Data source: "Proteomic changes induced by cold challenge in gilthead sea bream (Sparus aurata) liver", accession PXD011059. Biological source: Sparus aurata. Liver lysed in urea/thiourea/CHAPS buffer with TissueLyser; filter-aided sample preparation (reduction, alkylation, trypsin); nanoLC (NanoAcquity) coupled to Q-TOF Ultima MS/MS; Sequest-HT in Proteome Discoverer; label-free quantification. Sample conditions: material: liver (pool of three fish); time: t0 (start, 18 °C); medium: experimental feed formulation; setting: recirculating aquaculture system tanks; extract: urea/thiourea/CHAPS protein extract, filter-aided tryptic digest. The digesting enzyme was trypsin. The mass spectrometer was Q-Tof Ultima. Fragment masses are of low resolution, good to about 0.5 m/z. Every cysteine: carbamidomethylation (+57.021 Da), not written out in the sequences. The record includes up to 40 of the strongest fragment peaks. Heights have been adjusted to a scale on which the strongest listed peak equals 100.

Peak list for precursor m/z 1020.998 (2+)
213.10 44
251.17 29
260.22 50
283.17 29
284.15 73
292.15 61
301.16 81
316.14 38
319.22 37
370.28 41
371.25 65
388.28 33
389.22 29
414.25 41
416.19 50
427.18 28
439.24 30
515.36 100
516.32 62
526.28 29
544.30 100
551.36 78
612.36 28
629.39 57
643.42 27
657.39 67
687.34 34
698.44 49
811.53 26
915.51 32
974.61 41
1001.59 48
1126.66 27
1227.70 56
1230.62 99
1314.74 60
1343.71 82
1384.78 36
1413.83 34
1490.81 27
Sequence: KDYHIEEGEELFYQLK
Probability: 99%
Mods: none
Formula: C94H137N21O30
Intensity explained: 42%
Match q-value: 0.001
Precursor neutral mass: 2039.981 Da
Order not shown by the fragments: K1-H4, G8-E10, L15-K16
Annotation: 260.22 [y2]; 370.28 [y3-H2O]; 388.28 [y3]; 526.28 [b4-H2O]; 544.30 [b4]; 551.36 [y4]; 629.39 [a5]; 657.39 [b5]; 698.44 [y5]; 811.53 [y6]; 915.51 [b7]; 1126.66 [y9]; 1230.62 [b10]; 1343.71 [b11]; 1384.78 [y11]; 1490.81 [b12]